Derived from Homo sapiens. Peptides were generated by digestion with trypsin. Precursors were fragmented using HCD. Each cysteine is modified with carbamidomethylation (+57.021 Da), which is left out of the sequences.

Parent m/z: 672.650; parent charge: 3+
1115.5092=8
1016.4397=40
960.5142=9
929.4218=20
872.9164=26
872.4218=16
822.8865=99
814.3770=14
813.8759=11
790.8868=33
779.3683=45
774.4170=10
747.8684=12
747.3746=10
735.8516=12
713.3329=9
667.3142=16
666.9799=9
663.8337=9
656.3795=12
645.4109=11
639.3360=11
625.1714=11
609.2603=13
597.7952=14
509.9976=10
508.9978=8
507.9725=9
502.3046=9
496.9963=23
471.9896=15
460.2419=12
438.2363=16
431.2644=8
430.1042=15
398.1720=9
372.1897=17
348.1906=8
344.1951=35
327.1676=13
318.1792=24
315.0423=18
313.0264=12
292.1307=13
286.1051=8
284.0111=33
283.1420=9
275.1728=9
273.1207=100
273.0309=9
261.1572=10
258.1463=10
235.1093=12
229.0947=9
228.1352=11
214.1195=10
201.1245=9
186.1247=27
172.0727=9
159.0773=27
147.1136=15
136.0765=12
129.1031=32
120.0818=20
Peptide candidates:
1. TGNVSSEFSM(+15.99)NSKEALGGGK (90%)
Molecular formula: C82H134N24O33S
Explained intensity: 61%
Cleavages seen: 12 of 19
Residues the ladder does not order: T1-G2, E7-F8, S9-M10, N11-E14
Marked peaks:
* 147.1136 = y1
* 261.1572 = y3
* 318.1792 = y4
* 431.2644 = y5
* 502.3046 = y6
* 960.5142 = y10
* 597.7952 = y12²⁺
* 735.8516 = y14²⁺
* 779.3683 = y15²⁺
* 822.8865 = y16²⁺
* 872.4218 = y17²⁺
* 159.0773 = b2
* 273.1207 = b3
* 372.1897 = b4
* 129.1031 = y1-H2O
* 186.1247 = y2-H2O
* 747.3746 = y15-CH4SO²⁺
* 790.8868 = y16-CH4SO²⁺
* 813.8759 = y16-H2O²⁺
* 814.3770 = y16-NH3²⁺
* 344.1951 = a4
* 666.9799 = precursor-NH3³⁺
* 172.0727 = GN internal
* 214.1195 = NV internal
* 228.1352 = LGG internal
* 235.1093 = FS internal
* 258.1463 = KE internal
* 120.0818 = F immonium
* 667.3142 = precursor-NH3³⁺ M+1
* 872.9164 = y17²⁺ M+1